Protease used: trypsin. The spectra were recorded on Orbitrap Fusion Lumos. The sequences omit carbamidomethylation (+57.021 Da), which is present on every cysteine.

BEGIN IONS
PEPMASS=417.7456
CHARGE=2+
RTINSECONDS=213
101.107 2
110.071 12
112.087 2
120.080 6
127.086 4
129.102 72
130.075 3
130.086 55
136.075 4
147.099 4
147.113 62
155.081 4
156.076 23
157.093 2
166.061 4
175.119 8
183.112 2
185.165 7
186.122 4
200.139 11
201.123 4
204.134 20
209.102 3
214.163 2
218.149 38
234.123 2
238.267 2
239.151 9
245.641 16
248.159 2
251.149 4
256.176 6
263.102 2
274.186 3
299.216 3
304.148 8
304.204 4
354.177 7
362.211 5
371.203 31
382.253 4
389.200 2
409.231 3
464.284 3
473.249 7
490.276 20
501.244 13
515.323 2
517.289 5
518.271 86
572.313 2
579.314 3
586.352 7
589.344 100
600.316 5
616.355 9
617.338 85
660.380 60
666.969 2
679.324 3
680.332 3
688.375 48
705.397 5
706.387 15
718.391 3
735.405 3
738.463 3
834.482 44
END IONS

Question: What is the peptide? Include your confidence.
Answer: VRDFVAK
Posterior probability: 0.99

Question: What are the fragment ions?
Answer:
  101.107 imm K
  112.087 imm R-NH3
  120.080 imm F
  129.102 y1-H2O
  130.086 y1-NH3
  147.113 y1
  200.139 y2-H2O
  201.123 y2-NH3
  218.149 y2
  239.151 b2-NH3
  256.176 b2
  263.102 internal DF
  354.177 b3-NH3
  371.203 b3
  409.231 precursor-NH3(2+)
  464.284 y4
  490.276 a4
  501.244 b4-NH3
  518.271 b4
  579.314 y5
  589.344 a5
  600.316 b5-NH3
  617.338 b5
  660.380 a6
  688.375 b6
  718.391 y6-NH3
  834.482 precursor

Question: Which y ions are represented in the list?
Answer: y1, y2, y4 and y5.

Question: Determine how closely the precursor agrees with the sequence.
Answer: The expected m/z is 417.7452, making the error +0.8 ppm.

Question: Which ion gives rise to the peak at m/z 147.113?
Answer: You are looking at y1 at m/z 147.113, which corresponds to the last residue (K), charge 1+.

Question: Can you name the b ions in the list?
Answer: b2, b3, b4, b5 and b6.